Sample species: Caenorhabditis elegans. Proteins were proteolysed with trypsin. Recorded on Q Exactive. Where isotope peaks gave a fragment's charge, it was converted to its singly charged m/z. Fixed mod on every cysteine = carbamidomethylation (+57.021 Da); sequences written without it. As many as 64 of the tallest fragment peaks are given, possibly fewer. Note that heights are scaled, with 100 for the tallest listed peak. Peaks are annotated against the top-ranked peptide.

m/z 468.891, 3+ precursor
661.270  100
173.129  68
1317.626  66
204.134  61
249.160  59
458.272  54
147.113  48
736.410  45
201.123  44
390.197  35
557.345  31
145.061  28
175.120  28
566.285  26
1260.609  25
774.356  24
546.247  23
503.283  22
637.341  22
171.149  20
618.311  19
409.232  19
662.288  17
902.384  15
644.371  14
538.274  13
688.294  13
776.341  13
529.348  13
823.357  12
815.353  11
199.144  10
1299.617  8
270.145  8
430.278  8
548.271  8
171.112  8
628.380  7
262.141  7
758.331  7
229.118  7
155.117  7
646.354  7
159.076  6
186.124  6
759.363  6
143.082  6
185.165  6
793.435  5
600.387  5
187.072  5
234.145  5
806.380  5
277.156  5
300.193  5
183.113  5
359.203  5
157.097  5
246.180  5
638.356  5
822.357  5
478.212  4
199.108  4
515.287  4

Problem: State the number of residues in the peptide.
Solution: Peptide length = 13 residues.

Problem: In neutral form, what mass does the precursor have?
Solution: Using (m/z − 1.00728) × 3, the mass is 1403.651 Da.

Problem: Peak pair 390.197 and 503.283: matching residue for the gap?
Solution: Subtraction gives 113.086, which matches the residue mass of leucine or isoleucine (L/I) (113.084).

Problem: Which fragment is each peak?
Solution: b2 (145.061); y1 (147.113); y2-H2O (186.124); y2 (204.134); y4 (390.197); y5 (503.283); y10++ (566.285); y6 (618.311); b6 (688.294); b8 (902.384); y11 (1260.609); y12-H2O (1299.617); y12 (1317.626)

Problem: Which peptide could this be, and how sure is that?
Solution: SGEEREVDLGEGK - confident

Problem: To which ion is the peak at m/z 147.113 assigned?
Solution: Ion: y1. m/z: 147.113. Corresponds to the last residue (K), charge 1+.

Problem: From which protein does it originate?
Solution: E3 ubiquitin-protein ligase hecd-1 (hecd-1, V6CLA2), residues 2294 to 2306.

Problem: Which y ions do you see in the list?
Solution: y1, y2, y4, y5, y6, y10, y11 and y12.